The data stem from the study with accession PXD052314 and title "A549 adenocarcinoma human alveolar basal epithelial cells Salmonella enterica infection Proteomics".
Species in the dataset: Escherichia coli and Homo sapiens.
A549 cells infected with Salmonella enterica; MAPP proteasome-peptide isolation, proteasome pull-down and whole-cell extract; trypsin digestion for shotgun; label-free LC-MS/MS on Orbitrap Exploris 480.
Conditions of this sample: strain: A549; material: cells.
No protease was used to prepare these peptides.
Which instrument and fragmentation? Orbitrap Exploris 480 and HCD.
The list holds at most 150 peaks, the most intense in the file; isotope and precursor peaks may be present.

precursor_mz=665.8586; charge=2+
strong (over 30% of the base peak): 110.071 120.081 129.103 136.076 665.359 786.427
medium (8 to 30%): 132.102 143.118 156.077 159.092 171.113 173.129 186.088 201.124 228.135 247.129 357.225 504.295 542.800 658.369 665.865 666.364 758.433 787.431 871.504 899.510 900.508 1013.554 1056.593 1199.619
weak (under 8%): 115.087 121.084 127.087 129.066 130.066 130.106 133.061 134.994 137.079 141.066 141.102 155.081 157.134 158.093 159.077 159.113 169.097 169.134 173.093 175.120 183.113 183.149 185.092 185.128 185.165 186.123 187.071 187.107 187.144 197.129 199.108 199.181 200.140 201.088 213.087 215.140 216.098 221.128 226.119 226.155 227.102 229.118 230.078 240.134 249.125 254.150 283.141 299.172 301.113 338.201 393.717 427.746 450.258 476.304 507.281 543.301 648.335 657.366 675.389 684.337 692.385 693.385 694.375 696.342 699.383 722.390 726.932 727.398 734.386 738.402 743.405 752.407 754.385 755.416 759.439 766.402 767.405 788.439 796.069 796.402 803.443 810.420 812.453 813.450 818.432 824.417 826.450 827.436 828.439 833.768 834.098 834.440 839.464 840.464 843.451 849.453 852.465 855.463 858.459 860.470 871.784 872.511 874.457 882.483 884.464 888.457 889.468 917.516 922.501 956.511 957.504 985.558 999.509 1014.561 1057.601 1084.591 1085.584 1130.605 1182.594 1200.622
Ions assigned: y1 at 132.102, y2 at 247.129, y10 at 1130.605, b2 at 201.124, b3 at 357.225, b4 at 504.295, b6 at 658.369, b7 at 786.427, b7 2+ at 393.717, b8 at 899.510, b8 2+ at 450.258, b9 at 1013.554, b9 2+ at 507.281, b10 at 1084.591, b10 2+ at 542.800, b11 at 1199.619, y2-H2O at 229.118, b2-H2O at 183.113, b8-NH3 at 882.483, b11-NH3 at 1182.594, a2 at 173.129, a7 at 758.433, a9 at 985.558, a10 at 1056.593, parent 2+ at 665.865, PGQ internal at 283.141, GQL internal at 299.172, NAD internal at 301.113, immonium F at 120.081, immonium F M+1 at 121.084, b10 2+ M+1 at 543.301, a7 M+1 at 759.439, b7 M+1 at 787.431, b7 M+2 at 788.439, b8 M+1 at 900.508, b9 M+1 at 1014.561, a10 M+1 at 1057.601, b11 M+1 at 1200.622
Candidate peptides: {"SLRFPGQLNADL": "99%"}
Mass error: -1.1 ppm; Matched intensity: 34%; Observed mass: 1329.703 Da